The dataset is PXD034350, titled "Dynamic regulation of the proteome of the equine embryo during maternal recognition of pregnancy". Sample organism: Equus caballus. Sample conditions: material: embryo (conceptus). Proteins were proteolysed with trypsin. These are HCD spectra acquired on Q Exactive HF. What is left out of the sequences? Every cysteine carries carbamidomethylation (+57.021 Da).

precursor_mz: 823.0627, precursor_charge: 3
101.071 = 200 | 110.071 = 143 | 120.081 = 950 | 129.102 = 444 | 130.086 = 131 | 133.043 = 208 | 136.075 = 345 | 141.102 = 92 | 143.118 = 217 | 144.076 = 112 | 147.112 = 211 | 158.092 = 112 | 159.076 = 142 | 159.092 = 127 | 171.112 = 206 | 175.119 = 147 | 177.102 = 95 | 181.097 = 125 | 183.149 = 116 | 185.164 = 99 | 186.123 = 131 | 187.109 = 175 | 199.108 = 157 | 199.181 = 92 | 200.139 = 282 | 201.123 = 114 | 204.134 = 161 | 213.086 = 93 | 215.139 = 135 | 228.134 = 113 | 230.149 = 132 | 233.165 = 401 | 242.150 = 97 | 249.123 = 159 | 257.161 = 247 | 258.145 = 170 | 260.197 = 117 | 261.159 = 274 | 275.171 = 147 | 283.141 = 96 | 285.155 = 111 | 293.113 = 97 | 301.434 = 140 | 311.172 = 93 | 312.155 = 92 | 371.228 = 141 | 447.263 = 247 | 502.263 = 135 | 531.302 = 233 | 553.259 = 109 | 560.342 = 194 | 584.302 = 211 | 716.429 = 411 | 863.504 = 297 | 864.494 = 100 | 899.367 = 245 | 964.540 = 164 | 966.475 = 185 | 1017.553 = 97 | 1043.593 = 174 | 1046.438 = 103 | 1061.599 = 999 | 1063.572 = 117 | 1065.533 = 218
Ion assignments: 101.071 = immonium Q | 120.081 = immonium F | 129.102 = y1-H2O | 130.086 = y1-NH3 | 133.043 = immonium C(cam) | 136.075 = immonium Y | 147.112 = y1 | 171.112 = int PT-CO | 181.097 = int PT-H2O | 199.108 = int PT | 215.139 = int IT | 233.165 = a2 | 249.123 = int TF | 257.161 = y2-H2O | 258.145 = y2-NH3 | 261.159 = b2 | 275.171 = y2 | 293.113 = int YE | 371.228 = int GVIT | 447.263 = y4 | 502.263 = int PTFGV | 531.302 = y10^2 | 553.259 = b4 | 560.342 = y5 | 716.429 = y7 | 863.504 = y8 | 899.367 = b8 | 964.540 = y9 | 1043.593 = y10-H2O | 1046.438 = b9 | 1061.599 = y10
What it could be:
#1 FIYEGSSDFSCLPTFGVITAQK | near certain, 99%
Mods: only the fixed ones | Error: -4.6 ppm | Bond coverage: 12 of 21 | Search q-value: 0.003 | Neutral mass: 2466.166 Da | Order taken from the database: F1-I2, Y3-E4, G5-D8, S10-L12, G16-V17, T19-A20